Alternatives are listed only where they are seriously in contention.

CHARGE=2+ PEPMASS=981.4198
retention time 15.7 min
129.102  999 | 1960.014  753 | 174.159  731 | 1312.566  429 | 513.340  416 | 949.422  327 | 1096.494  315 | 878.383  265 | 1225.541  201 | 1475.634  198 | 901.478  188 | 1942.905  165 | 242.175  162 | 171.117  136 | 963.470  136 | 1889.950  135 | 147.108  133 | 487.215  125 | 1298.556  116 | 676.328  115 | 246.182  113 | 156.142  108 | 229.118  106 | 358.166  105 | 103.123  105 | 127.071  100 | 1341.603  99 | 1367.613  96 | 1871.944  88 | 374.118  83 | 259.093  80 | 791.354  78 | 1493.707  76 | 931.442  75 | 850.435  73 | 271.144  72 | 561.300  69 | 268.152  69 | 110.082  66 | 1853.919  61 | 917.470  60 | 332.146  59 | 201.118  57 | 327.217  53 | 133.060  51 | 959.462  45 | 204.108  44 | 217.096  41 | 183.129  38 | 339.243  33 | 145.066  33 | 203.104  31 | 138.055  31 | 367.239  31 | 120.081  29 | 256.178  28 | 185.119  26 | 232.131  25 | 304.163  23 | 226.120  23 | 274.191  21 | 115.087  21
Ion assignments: [(304.163, "y2 +ER"), (561.300, "y4 +EK"), (676.328, "y5 +D"), (791.354, "y6 +D"), (878.383, "y7 +S"), (949.422, "y8 +A"), (1096.494, "y9 +F"), (1225.541, "y10 +E"), (1312.566, "y11 +S"), (1475.634, "y12 +Y"), (229.118, "b2 +LD"), (358.166, "b3 +E"), (374.118, "int. DEE"), (120.081, "Imm-F")]
Proposed peptide: LDEEYSEFASDDEKER (prob. 99%)
Mods: none; Elemental formula: C82H120N20O36; Calculated monoisotopic mass: 1960.8174 Da; Bonds covered: 12 of 15; Stretches of unproven order: L1-D2, E13-K14, E15-R16

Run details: Digestion enzyme: trypsin.